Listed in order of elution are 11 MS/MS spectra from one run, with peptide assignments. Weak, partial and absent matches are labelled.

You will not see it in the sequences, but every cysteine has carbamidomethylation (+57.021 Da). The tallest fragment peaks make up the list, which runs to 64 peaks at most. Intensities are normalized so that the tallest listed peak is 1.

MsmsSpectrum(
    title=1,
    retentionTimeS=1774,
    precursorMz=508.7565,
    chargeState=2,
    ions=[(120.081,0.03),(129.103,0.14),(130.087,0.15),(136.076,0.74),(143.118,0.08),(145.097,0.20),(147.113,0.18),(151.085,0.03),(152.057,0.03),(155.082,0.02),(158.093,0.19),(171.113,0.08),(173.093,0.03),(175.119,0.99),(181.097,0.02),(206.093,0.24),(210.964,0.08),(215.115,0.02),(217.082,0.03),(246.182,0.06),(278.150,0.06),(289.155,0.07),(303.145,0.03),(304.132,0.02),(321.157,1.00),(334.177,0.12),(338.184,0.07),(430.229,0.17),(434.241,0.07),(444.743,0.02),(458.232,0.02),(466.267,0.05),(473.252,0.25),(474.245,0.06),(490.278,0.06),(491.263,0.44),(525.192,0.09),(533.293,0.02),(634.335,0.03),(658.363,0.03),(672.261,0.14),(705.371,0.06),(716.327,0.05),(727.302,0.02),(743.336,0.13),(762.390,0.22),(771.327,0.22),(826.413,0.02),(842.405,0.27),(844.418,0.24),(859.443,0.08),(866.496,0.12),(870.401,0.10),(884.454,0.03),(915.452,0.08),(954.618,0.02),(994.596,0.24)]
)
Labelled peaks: 147.11 (y1 +K) | 246.18 (y2 +V) | 844.42 (y7) | 915.45 (y8 +A) | 458.23 (y8²⁺) | 173.09 (b2 +TA) | 525.19 (b5 +SQD(na)) | 672.26 (b6 +F) | 771.33 (b7 +V) | 870.40 (b8 +V) | 129.10 (y1-H2O) | 130.09 (y1-NH3) | 826.41 (y7-H2O) | 155.08 (b2-H2O) | 145.10 (a2) | 743.34 (a7) | 842.41 (a8) | 120.08 (imm(F))
First choice: TASQDFVVK, carrying a sodium ion in place of a proton (+21.982 Da) at an undetermined site - probable

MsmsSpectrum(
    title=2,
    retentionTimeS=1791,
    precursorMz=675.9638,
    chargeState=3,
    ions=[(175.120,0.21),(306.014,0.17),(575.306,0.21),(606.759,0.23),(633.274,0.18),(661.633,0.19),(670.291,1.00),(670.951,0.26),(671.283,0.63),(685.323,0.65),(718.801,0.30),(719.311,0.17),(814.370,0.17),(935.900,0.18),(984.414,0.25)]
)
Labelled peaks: 175.12 (y1 +R) | 606.76 (y11²⁺) | 671.28 (y12²⁺ +E) | 685.32 (b7) | 814.37 (b8 +E) | 718.80 (b14²⁺) | 670.29 (p-NH3³⁺)
First choice: RAEAAADEAEGEVDETANR and a sodium ion in place of a proton (+21.982 Da), position not fixed by the fragments - uncertain

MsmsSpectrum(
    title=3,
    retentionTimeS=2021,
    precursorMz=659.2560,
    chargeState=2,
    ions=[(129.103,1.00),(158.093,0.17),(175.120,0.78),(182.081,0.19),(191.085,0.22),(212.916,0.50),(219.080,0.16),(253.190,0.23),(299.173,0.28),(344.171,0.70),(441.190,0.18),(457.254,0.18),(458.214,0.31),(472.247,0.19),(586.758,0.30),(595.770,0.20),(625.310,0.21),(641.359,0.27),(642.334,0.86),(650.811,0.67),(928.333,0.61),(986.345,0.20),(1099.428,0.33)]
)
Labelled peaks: 182.08 (y1 +Y) | 986.35 (y8) | 1099.43 (y9 +I) | 219.08 (b2 +SM) | 928.33 (b8) | 191.09 (a2)
First choice: SMIEDESNHAY with a sodium ion in place of a proton (+21.982 Da); the site is not settled - uncertain

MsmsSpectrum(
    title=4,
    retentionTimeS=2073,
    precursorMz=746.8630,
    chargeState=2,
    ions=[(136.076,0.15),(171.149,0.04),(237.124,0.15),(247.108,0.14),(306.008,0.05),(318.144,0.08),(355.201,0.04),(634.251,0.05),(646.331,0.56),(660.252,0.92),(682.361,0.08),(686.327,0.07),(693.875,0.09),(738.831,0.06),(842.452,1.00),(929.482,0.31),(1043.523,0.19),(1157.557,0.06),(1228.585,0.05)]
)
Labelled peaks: 646.33 (y6) | 842.45 (y8 +PV) | 929.48 (y9 +S) | 1043.52 (y10 +N) | 1157.56 (y11 +N) | 1228.59 (y12 +A) | 247.11 (b2-H2O) | 318.14 (b3-H2O) | 634.25 (b6-NH3) | 237.12 (a2) | 136.08 (imm(Y))
First choice: YTANNSPVPYGGPR - probable

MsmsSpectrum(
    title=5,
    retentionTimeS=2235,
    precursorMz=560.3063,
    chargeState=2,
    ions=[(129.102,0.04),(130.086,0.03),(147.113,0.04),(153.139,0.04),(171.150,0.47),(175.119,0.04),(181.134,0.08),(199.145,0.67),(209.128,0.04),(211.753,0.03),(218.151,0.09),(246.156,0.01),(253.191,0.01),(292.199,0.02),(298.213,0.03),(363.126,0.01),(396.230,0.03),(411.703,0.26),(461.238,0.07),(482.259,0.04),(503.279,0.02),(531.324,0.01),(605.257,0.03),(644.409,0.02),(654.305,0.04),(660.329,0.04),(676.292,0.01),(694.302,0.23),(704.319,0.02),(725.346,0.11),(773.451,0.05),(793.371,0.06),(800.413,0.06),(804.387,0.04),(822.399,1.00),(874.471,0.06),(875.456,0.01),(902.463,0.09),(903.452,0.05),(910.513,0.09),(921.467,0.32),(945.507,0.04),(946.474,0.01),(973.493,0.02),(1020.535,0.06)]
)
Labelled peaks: 147.11 (y1 +K) | 218.15 (y2 +A) | 482.26 (y4 +LE(na)) | 654.31 (y6 +GD) | 725.35 (y7 +A) | 822.40 (y8 +P) | 411.70 (y8²⁺) | 921.47 (y9 +V) | 461.24 (y9²⁺) | 1020.54 (y10 +V) | 199.15 (b2 +VV) | 298.21 (b3 +V) | 902.46 (b9) | 973.49 (b10 +A) | 129.10 (y1-H2O) | 130.09 (y1-NH3) | 804.39 (y8-H2O) | 903.45 (y9-H2O) | 181.13 (b2-H2O) | 171.15 (a2) | 874.47 (a9) | 945.51 (a10) | 605.26 (PAGDLE(na) internal)
First choice: VVVPAGDLEAK with a sodium ion in place of a proton (+21.982 Da) (unlocalised) - probable

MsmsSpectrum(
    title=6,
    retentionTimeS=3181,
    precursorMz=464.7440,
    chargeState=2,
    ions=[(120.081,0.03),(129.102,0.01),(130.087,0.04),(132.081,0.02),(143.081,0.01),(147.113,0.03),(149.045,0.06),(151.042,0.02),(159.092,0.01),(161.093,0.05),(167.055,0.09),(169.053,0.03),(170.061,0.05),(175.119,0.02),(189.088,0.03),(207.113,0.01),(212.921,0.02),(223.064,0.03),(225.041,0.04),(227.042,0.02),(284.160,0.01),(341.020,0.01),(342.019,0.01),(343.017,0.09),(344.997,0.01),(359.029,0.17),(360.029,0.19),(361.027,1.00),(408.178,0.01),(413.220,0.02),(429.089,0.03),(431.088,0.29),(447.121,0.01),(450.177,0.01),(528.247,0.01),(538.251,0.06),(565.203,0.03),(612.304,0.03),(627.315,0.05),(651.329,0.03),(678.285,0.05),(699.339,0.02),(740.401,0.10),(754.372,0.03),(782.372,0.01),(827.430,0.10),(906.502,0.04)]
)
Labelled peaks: 147.11 (y1 +K) | 528.25 (y4 +D(na)LM) | 627.32 (y5 +V) | 740.40 (y6 +I) | 827.43 (y7 +S) | 189.09 (b2 +TS) | 538.25 (b5 +IVD(na)) | 651.33 (b6 +L) | 782.37 (b7 +M) | 129.10 (y1-H2O) | 130.09 (y1-NH3) | 284.16 (b3-H2O) | 161.09 (a2)
First choice: TSIVDLMK plus a sodium ion in place of a proton (+21.982 Da), site not determined - probable

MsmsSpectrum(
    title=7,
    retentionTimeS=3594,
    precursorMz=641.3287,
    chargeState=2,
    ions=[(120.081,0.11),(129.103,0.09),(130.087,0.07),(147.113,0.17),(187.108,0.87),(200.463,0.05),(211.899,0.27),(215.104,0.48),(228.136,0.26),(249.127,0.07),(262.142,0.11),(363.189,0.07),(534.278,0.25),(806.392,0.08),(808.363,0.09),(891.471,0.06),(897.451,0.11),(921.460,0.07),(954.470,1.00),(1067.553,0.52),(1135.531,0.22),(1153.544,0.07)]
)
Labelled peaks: no ion series assigned
First choice: no peptide assigned

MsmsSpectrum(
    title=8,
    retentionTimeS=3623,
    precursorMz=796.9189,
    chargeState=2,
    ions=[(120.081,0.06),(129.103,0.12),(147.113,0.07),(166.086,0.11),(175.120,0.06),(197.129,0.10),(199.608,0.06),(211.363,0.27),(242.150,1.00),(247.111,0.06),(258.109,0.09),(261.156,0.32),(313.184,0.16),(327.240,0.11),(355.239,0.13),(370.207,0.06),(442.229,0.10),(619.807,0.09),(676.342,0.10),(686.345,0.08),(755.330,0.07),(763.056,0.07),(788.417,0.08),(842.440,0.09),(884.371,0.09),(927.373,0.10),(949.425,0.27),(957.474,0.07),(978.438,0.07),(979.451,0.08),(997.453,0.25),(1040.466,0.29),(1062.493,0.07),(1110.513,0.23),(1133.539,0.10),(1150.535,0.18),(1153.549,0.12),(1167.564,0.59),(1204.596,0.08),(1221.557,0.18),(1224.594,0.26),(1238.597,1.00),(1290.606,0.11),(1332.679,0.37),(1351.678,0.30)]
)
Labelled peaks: 147.11 (y1 +K) | 261.16 (y2 +N) | 755.33 (y7) | 884.37 (y8 +E) | 997.45 (y9 +I) | 1167.56 (y11 +GL) | 1238.60 (y12 +A) | 619.81 (y12²⁺) | 1351.68 (y13 +I) | 676.34 (y13²⁺) | 242.15 (b3 +GAL) | 355.24 (b4 +I) | 1332.68 (b14) | 129.10 (y1-H2O) | 979.45 (y9-H2O) | 1150.54 (y11-NH3) | 327.24 (a4)
First choice: GALIAGLIENSGVDNK + a sodium ion in place of a proton (+21.982 Da) (site open) - probable

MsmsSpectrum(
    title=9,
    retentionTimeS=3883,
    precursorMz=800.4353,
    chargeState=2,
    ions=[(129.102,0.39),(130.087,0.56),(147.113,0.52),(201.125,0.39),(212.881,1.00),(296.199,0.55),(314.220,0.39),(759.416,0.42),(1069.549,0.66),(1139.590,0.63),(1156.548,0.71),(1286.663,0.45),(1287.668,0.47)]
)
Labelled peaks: 147.11 (y1 +K) | 1139.59 (y11) | 1286.66 (y12 +F) | 201.13 (b2 +VT) | 1156.55 (b11) | 129.10 (y1-H2O) | 130.09 (y1-NH3) | 296.20 (b3-H2O) | 759.42 (b8-H2O) | 1287.67 (y12 iso1)
First choice: VTIFATGSEVEIALK and a sodium ion in place of a proton (+21.982 Da), position not fixed by the fragments - uncertain

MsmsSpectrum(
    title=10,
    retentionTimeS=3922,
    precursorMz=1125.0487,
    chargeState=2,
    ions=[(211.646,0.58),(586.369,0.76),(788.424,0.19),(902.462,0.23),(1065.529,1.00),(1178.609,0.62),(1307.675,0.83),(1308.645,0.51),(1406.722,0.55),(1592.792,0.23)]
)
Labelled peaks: 586.37 (y6) | 788.42 (y8 +SN(deam)) | 902.46 (y9 +N) | 1065.53 (y10 +Y) | 1178.61 (y11 +I) | 1307.68 (y12 +E) | 1406.72 (y13 +V) | 1592.79 (y14 +W)
First choice: AGIADNDWVEIYNSN(deam)GAIVAR - probable

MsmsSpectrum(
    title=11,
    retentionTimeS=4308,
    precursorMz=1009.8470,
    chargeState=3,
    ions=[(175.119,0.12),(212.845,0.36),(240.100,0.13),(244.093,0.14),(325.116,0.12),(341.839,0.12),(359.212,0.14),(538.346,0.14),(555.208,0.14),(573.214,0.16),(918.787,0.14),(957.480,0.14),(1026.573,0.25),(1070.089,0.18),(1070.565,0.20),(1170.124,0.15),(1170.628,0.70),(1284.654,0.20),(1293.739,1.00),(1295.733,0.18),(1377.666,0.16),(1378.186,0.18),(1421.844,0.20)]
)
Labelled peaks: 175.12 (y1 +R) | 538.35 (y4 +IIH) | 1026.57 (y8) | 1293.74 (y11 +PGL) | 1421.84 (y12 +K) | 1070.09 (y19²⁺) | 1170.12 (y21²⁺ +AE) | 573.21 (b5) | 555.21 (b5-H2O) | 244.09 (QD internal) | 359.21 (MVK internal) | 1170.63 (y21²⁺ iso1)
First choice: EAEQDIAEGADMLMVKPGLPYLDIIHR via the M+3 peak - probable

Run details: Sample organism: Brucella abortus. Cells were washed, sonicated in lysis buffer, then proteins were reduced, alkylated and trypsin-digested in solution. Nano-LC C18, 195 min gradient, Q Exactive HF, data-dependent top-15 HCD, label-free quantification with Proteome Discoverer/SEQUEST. Enzyme: trypsin.